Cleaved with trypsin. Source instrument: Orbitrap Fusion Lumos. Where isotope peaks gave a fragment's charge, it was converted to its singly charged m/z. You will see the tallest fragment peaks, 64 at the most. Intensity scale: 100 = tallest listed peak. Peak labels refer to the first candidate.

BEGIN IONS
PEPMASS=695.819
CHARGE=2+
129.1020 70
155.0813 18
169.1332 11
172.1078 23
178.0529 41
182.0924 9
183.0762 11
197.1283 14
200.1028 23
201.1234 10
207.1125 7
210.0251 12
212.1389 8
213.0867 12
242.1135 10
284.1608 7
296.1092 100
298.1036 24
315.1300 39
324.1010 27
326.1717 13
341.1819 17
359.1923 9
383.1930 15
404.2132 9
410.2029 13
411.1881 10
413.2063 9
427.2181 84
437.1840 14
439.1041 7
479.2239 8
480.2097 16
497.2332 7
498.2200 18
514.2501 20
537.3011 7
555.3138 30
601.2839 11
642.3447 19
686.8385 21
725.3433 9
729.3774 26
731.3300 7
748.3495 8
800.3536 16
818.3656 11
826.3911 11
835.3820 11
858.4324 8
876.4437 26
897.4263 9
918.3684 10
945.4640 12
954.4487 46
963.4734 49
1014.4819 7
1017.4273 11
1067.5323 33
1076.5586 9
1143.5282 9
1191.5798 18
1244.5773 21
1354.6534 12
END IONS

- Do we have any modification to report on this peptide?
  Yes, the peptide has carbamidomethylation on C1.

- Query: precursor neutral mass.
  1389.623 Da, where the mass equals 2 times (m/z − 1.00728).

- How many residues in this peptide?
  Residue count: 13.

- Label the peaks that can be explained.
  404.2132: y4 | 725.3433: y7 +SAY | 826.3911: y8 +T | 897.4263: y9 +A | 954.4487: y10 +G | 1067.5323: y11 +L | 324.1010: b2 +C(cam)Y | 437.1840: b3 +L | 129.1020: y1-H2O | 201.1234: y2-NH3

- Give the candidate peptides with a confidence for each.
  {"C(cam)YLGATSAYDAAK": 0.99}

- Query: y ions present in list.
  y4, y7, y8, y9, y10 and y11.

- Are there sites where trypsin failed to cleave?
  Zero.

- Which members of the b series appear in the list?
  b2 and b3.

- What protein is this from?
  Gem-associated protein 5 (Gemin5, Q8BX17), residues 1044 to 1056.